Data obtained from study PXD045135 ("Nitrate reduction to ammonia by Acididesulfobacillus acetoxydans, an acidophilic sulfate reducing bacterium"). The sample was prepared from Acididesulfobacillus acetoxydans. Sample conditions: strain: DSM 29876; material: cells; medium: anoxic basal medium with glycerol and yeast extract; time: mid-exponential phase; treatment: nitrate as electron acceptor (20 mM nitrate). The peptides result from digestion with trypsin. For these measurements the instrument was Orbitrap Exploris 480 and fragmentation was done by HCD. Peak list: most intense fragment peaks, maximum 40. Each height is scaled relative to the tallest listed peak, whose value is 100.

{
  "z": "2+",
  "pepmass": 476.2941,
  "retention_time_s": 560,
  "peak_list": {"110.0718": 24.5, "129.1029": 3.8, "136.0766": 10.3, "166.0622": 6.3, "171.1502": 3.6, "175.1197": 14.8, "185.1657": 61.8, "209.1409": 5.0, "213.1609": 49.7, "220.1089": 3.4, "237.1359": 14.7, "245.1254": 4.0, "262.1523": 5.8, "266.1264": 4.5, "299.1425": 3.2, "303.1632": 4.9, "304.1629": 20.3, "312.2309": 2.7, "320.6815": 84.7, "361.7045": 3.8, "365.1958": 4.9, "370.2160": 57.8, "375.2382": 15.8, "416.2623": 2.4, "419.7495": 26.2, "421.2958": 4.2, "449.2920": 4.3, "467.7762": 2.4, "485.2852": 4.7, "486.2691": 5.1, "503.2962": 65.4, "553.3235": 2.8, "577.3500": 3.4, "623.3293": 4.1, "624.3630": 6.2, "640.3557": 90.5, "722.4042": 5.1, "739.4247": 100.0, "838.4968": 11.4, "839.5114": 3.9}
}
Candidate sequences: {"LVVHQLSR": "99%"}
Modified residues: none | Theoretical neutral mass: 950.5661 Da | Precursor mass error: +7.9 ppm | Intensity explained: 91% | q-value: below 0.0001 | Protein: Uncharacterized protein (DEACI_1604, A0A8S0WXG5) | Organism: Acididesulfobacillus acetoxydans | Neutral mass: 950.574 Da
Peaks accounted for:
| m/z | ion |
|---|---|
| 739.4247 | y6 |
| 640.3557 | y5 |
| 320.6815 | y5^2+ |
| 503.2962 | y4 |
| 185.1657 | a2 |
| 370.2160 | y6^2+ |
| 213.1609 | b2 |
| 419.7495 | y7^2+ |
| 110.0718 | imm. H |
| 375.2382 | y3 |
| 175.1197 | y1 |
| 237.1359 | internal-VH |
| 838.4968 | y7 |
| 262.1523 | y2 |
| 486.2691 | y4-NH3 |
| 722.4042 | y6-NH3 |
| 209.1409 | internal-VH-CO |
| 365.1958 | internal-VHQ |
| 485.2852 | y4-H2O |
| 266.1264 | internal-HQ |
| 449.2920 | b4 |
| 421.2958 | a4 |
| 623.3293 | y5-NH3 |
| 245.1254 | y2-NH3 |
| 361.7045 | y6-NH3^2+ |
| 577.3500 | b5 |
| 312.2309 | b3 |
| 467.7762 | prec-NH3^2+ |